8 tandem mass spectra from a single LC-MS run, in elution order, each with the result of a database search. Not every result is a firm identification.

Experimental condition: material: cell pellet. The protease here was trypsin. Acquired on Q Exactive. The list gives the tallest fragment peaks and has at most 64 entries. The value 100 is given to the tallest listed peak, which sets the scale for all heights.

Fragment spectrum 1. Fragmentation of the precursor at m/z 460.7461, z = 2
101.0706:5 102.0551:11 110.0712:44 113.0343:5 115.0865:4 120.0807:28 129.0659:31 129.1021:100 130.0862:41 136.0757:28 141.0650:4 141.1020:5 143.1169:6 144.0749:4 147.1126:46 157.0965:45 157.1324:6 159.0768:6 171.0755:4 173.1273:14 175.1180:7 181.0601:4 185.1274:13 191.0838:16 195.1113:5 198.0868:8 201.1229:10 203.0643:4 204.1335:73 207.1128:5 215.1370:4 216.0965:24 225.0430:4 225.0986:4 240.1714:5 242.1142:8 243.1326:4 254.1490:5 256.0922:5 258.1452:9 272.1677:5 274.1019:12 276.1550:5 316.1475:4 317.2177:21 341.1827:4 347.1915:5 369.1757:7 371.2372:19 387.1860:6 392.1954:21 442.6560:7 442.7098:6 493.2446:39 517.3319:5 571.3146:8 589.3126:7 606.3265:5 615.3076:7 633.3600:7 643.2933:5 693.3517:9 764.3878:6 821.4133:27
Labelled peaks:
147.1126 → y1+ +K
204.1335 → y2+ +G
392.1954 → y4+ +GM
493.2446 → y5+ +T
606.3265 → y6+ +I
693.3517 → y7+ +S
764.3878 → y8+ +A
821.4133 → y9+ +G
157.0965 → b2+ +VG
130.0862 → y1-NH3+
129.1021 → a2+
101.0706 → int(GA-CO)
129.0659 → int(GA)
141.0650 → int(AS-H2O)
159.0768 → int(AS)
173.1273 → int(SI-CO)
198.0868 → int(GAS-H2O)
201.1229 → int(SI)
215.1370 → int(IT)
216.0965 → int(GAS)
Sequence: VGASITGMGK, confident
Modified residues: none
Formula: C38H69N11O13S
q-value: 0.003
Measured neutral mass: 919.478 Da

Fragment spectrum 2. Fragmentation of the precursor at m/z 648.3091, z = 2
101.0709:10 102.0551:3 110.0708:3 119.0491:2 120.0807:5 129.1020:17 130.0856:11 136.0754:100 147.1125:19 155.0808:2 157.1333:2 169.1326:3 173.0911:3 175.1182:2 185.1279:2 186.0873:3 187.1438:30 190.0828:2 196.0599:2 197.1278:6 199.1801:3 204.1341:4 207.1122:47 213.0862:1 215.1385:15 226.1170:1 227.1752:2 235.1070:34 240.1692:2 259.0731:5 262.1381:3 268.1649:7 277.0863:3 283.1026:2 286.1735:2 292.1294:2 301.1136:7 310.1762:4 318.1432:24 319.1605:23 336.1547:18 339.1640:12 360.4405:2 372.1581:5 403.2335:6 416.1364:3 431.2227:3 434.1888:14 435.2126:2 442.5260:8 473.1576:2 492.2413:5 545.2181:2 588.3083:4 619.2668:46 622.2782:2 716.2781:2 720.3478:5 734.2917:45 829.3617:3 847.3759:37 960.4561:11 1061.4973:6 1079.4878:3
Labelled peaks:
147.1125 → y1+ +K
262.1381 → y2+ +D
319.1605 → y3+ +G
434.1888 → y4+ +N[+0.9840]
619.2668 → y6+ +GQ
734.2917 → y7+ +D
847.3759 → y8+ +I
960.4561 → y9+ +L
235.1070 → b2+ +YA
336.1547 → b3+ +T
129.1020 → y1-H2O+
130.0856 → y1-NH3+
545.2181 → y5-NH3+
716.2781 → y7-H2O+
829.3617 → y8-H2O+
318.1432 → b3-H2O+
431.2227 → b4-H2O+
207.1122 → a2+
155.0808 → int(AT-H2O)
173.0911 → int(AT)
186.0873 → int(GQ)
187.1438 → int(TL-CO)
197.1278 → int(TL-H2O)
199.1801 → int(LI-CO)
215.1385 → int(TL)
227.1752 → int(LI)
268.1649 → int(ATL-H2O)
286.1735 → int(ATL)
301.1136 → int(DGQ)
101.0709 → Q immonium
136.0754 → Y immonium
Sequence: YATLIDGQN[+0.9840]GDK, confident
Modified residues: deamidation on N9
Formula: C55H86N14O22
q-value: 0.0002
Measured neutral mass: 1294.604 Da

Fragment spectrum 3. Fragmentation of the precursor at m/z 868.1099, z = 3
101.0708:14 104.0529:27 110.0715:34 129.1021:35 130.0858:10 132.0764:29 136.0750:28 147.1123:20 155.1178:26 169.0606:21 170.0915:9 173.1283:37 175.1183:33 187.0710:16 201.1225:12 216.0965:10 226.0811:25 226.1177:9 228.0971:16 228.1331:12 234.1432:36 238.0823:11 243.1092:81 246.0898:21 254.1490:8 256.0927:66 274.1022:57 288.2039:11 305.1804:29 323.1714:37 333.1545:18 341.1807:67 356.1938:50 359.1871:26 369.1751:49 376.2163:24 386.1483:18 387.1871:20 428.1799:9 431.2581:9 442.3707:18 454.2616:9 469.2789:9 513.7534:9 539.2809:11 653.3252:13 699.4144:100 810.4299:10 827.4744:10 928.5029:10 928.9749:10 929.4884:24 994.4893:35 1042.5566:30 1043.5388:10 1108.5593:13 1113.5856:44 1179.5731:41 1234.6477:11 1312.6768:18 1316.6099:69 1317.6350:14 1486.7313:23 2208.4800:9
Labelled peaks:
147.1123 → y1+ +K
234.1432 → y2+ +S
305.1804 → y3+ +A
376.2163 → y4+ +A
539.2809 → y5+ +Y
653.3252 → y6+ +N
994.4893 → y10+
1179.5731 → y12+ +GQ
1316.6099 → y13+ +H
1486.7313 → y15+ +GL
928.9749 → y19++
187.0710 → b2+ +EG
274.1022 → b3+ +S
387.1871 → b4+ +I
129.1021 → y1-H2O+
130.0858 → y1-NH3+
359.1871 → y4-NH3+
169.0606 → b2-H2O+
256.0927 → b3-H2O+
369.1751 → b4-H2O+
173.1283 → int(SI-CO)
201.1225 → int(SI)
228.1331 → int(IN)
243.1092 → int(GQG)
246.0898 → int(NM)
101.0708 → Q immonium
104.0529 → M immonium
110.0715 → H immonium
136.0750 → Y immonium
Sequence: EGSIINMASIVGLHGQGGQVNYAASK isolated at M+1, probable; else EGSIIN[+0.9840]MASIVGLHGQGGQVNYAASK, unlikely
Modified residues: none
Formula: C111H181N33O37S
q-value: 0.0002
Measured neutral mass: 2601.308 Da (M+1 peak)

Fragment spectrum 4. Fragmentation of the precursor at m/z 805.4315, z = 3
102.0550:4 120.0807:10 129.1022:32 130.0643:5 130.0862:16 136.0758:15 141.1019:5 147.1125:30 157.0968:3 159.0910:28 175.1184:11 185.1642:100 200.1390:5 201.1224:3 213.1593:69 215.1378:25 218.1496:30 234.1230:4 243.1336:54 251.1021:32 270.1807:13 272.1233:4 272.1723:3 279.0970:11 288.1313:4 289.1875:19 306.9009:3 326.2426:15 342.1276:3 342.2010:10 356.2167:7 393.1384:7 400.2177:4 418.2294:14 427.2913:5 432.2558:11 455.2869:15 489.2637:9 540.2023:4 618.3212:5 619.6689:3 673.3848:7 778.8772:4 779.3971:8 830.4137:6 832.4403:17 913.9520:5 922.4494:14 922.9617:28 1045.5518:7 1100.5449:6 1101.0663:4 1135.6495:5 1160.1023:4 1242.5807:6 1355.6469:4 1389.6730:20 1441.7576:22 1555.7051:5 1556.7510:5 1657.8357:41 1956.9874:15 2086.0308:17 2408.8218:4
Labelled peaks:
147.1125 → y1+ +K
218.1496 → y2+ +A
289.1875 → y3+ +A
418.2294 → y4+ +E
489.2637 → y5+ +A
673.3848 → y7+ +AL
1441.7576 → y14+
1657.8357 → y16+ +TD
922.4494 → y17++ +W
1956.9874 → y18+ +I
2086.0308 → y19+ +E
213.1593 → b2+ +LV
326.2426 → b3+ +L
455.2869 → b4+ +E
129.1022 → y1-H2O+
130.0862 → y1-NH3+
200.1390 → y2-H2O+
201.1224 → y2-NH3+
400.2177 → y4-H2O+
913.9520 → y17-NH3++
185.1642 → a2+
427.2913 → a4+
215.1378 → int(TI)
243.1336 → int(LE)
272.1233 → int(AEA)
288.1313 → int(WT)
342.1276 → int(PED)
342.2010 → int(VLE)
356.2167 → int(LEI)
102.0550 → E immonium
159.0910 → W immonium
Sequence: LVLEIWTDGTIRPEDALAEAAK isolated at M+3, confident
Modified residues: none
Formula: C108H175N27O35
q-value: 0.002
Measured neutral mass: 2413.273 Da (M+3 peak)

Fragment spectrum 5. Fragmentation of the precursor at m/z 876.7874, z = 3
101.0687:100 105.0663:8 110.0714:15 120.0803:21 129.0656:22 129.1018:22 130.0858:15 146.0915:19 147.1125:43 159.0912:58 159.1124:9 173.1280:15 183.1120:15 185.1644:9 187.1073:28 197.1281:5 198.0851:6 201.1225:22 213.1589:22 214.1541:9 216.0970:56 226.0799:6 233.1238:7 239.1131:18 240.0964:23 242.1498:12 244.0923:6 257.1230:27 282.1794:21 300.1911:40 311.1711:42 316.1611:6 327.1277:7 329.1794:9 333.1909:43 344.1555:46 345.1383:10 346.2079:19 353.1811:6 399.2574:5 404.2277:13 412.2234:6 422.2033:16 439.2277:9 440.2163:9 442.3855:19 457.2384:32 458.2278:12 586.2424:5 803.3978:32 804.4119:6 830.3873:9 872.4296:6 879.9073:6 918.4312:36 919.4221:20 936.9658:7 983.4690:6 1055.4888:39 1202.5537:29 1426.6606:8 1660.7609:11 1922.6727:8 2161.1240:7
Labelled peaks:
147.1125 → y1+ +K
333.1909 → y2+ +W
404.2277 → y3+ +A
803.3978 → y7+
918.4312 → y8+ +N[+0.9840]
1055.4888 → y9+ +H
1202.5537 → y10+ +F
830.3873 → y14++
201.1225 → b2+ +IS
329.1794 → b3+ +Q
457.2384 → b4+ +Q
129.1018 → y1-H2O+
130.0858 → y1-NH3+
316.1611 → y2-NH3+
1426.6606 → y12-H2O+
183.1120 → b2-H2O+
311.1711 → b3-H2O+
439.2277 → b4-H2O+
440.2163 → b4-NH3+
173.1280 → a2+
159.1124 → int(SV-CO)
185.1644 → int(VI-CO)
187.1073 → int(SV)
198.0851 → int(SQ-H2O)
213.1589 → int(VI)
214.1541 → int(QI-CO)
216.0970 → int(SQ)
226.0799 → int(NE-H2O)
242.1498 → int(QI)
244.0923 → int(NE)
257.1230 → int(QQ)
282.1794 → int(ISV-H2O)
300.1911 → int(ISV)
327.1277 → int(TNE-H2O)
344.1555 → int(SQQ)
345.1383 → int(TNE)
399.2574 → int(SVIV)
110.0714 → H immonium
120.0803 → F immonium
159.0912 → W immonium
Sequence: ISQQISVIVTNELFHN[+0.9840]GNVEAWK isolated at M+1, probable
Modified residues: deamidation on N16
Formula: C118H183N31O37
Measured neutral mass: 2627.340 Da (M+1 peak)

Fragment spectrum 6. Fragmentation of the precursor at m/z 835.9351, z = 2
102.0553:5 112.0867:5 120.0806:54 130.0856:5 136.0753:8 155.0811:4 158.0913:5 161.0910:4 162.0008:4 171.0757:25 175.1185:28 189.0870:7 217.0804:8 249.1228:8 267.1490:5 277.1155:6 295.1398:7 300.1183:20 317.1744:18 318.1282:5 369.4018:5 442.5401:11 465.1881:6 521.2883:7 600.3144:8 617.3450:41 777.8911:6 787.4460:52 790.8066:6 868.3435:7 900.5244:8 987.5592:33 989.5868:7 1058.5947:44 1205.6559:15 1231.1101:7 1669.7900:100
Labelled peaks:
175.1185 → y1+ +R
617.3450 → y5+
787.4460 → y7+ +GI
900.5244 → y8+ +L
987.5592 → y9+ +S
1058.5947 → y10+ +A
1205.6559 → y11+ +F
189.0870 → b2+ +TS
318.1282 → b3+ +E
158.0913 → y1-NH3+
600.3144 → y5-NH3+
521.2883 → y10-NH3++
171.0757 → b2-H2O+
300.1183 → b3-H2O+
161.0910 → a2+
217.0804 → int(SE)
249.1228 → int(EF-CO)
277.1155 → int(EF)
102.0553 → E immonium
112.0867 → R-NH3 immonium
120.0806 → F immonium
Sequence: TSEFFASLGIPMTLR isolated at M+1, confident
Modified residues: none
Formula: C76H120N18O22S
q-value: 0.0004
Measured neutral mass: 1669.856 Da (M+1 peak)

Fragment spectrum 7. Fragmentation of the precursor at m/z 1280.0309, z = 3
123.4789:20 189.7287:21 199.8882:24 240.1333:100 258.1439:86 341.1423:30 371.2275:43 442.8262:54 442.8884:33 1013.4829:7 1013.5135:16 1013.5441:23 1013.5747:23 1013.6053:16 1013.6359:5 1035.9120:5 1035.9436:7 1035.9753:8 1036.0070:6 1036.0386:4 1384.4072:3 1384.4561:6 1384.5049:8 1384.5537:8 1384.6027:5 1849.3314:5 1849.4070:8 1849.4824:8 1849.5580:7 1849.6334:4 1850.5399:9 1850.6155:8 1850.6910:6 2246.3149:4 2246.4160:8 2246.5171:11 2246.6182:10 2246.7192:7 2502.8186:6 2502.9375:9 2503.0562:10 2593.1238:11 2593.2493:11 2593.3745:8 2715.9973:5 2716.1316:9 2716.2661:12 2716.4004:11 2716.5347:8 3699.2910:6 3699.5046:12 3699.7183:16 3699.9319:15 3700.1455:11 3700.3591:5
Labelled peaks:
1013.5747 → y8+
258.1439 → b3+ +GSI
371.2275 → b4+ +I
240.1333 → b3-H2O+
Sequence: GSIIIPENITVIDSNAFAGAAELSNVILPEKLEEIR isolated at M+2, possible
Measured neutral mass: 3837.071 Da (M+2 peak)

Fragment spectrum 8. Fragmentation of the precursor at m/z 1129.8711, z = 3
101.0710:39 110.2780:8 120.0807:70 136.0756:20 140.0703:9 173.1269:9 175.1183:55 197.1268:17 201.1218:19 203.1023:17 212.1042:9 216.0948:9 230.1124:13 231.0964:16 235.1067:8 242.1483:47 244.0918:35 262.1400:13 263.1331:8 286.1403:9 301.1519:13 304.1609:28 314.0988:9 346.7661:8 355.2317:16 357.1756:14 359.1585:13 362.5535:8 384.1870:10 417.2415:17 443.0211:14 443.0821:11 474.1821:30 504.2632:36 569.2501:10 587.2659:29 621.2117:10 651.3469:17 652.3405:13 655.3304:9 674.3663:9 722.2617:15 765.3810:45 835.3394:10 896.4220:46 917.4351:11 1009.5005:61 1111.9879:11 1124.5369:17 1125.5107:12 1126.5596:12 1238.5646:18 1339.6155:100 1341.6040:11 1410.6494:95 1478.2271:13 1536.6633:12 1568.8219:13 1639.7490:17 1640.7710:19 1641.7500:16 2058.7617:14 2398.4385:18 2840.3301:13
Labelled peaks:
175.1183 → y1+ +R
304.1609 → y2+ +E
417.2415 → y3+ +I
651.3469 → y5+ +SF
765.3810 → y6+ +N
896.4220 → y7+ +M
1009.5005 → y8+ +L
1124.5369 → y9+ +D
1238.5646 → y10+ +N
1339.6155 → y11+ +T
1410.6494 → y12+ +A
1639.7490 → y14+ +TQ
1126.5596 → y20++
231.0964 → b2+ +TE
359.1585 → b3+ +Q
474.1821 → b4+ +D
587.2659 → b5+ +L
569.2501 → b5-H2O+
203.1023 → a2+
173.1269 → int(VT-CO)
201.1218 → int(VT)
212.1042 → int(TQ-H2O)
216.0948 → int(TN)
230.1124 → int(TQ)
235.1067 → int(SF)
244.0918 → int(QD)
286.1403 → int(GDI)
301.1519 → int(TQA)
357.1756 → int(QDL)
101.0710 → Q immonium
120.0807 → F immonium
Sequence: TEQDLLTDFADGDIIVTQATNDLMNSFIER isolated at M+2, likely; else TEQDLLTDFADGDIIVTQ[+0.9840]ATNDLMNSFIER isolated at M+1, unlikely
Measured neutral mass: 3386.591 Da (M+2 peak)